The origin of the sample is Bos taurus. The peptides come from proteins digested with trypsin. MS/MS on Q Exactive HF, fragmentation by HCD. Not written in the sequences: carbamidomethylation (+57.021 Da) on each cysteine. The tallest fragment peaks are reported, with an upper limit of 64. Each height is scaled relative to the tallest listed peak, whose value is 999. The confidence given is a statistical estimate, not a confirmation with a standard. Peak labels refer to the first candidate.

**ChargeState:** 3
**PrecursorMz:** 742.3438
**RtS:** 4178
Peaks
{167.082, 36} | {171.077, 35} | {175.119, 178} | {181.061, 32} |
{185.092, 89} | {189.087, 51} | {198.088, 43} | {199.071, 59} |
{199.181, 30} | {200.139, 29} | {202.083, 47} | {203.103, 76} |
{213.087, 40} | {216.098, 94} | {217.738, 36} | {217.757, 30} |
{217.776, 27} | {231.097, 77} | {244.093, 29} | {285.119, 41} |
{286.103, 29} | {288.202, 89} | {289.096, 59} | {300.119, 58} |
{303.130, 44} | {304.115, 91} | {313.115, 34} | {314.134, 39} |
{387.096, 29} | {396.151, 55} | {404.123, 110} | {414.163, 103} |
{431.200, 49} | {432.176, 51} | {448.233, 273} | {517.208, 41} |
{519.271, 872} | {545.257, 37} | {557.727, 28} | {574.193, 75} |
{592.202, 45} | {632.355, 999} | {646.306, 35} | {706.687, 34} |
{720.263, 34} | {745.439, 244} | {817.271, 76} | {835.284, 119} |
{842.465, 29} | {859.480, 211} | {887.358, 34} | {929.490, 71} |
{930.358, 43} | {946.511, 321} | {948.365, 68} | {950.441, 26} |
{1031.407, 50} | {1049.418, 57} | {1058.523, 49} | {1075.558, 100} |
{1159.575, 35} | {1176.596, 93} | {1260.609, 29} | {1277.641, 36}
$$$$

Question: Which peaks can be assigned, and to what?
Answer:
175.119  y1 +R
288.202  y2 +I
448.233  y3 +C
519.271  y4 +A
632.355  y5 +L
745.439  y6 +L
859.480  y7 +N
946.511  y8 +S
1075.558  y9 +E
1176.596  y10 +T
1277.641  y11 +T
304.115  b3 +ESS
432.176  b4 +Q
592.202  b5 +C
720.263  b6 +Q
835.284  b7 +D
948.365  b8 +L
1049.418  b9 +T
929.490  y8-NH3
1058.523  y9-NH3
1159.575  y10-NH3
199.071  b2-H2O
286.103  b3-H2O
414.163  b4-H2O
574.193  b5-H2O
817.271  b7-H2O
930.358  b8-H2O
1031.407  b9-H2O
189.087  a2
185.092  internal TT-H2O
198.088  internal SQ-H2O
202.083  internal SN
203.103  internal TT
213.087  internal TE-H2O
216.098  internal SQ
231.097  internal TE
244.093  internal QD
285.119  internal SSQ-H2O
289.096  internal QC
303.130  internal SSQ
404.123  internal CQD
517.208  internal CQDL

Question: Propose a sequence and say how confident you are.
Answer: ESSQCQDLTTESNLLACIR
How sure: 0.99

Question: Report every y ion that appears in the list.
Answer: y1, y2, y3, y4, y5, y6, y7, y8, y9, y10 and y11.

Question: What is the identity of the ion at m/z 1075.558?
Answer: m/z 1075.558 represents y9, namely the last 9 residues (ESNLLACIR), charge 1+.